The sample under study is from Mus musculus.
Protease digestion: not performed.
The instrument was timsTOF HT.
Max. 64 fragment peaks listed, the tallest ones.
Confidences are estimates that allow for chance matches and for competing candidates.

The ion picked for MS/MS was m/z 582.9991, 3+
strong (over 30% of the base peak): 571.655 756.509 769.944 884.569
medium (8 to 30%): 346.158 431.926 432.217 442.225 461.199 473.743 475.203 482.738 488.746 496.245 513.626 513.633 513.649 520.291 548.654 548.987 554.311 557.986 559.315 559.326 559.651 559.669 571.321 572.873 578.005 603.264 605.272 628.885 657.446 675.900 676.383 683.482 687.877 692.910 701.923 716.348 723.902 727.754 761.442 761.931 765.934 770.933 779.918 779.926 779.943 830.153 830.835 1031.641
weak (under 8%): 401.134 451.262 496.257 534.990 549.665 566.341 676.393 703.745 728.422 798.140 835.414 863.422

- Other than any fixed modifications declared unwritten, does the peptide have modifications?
  Negative.

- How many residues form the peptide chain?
  15 amino acid residues.

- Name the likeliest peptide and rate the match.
  1. AHHEQLFQVARKLLG (very strong, 99%)

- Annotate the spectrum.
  [(346.158, "b3"), (432.217, "b7++"), (475.203, "b4"), (496.245, "b8++"), (513.633, "y13+++"), (559.315, "y14+++"), (559.651, "y14+++ iso1"), (572.873, "y10++"), (603.264, "b5"), (657.446, "y6"), (692.910, "y12-NH3++"), (716.348, "b6"), (756.509, "y7"), (761.442, "y13-NH3++"), (769.944, "y13++"), (770.933, "b13-H2O++"), (779.926, "b13++"), (863.422, "b7"), (884.569, "y8"), (1031.641, "y9")]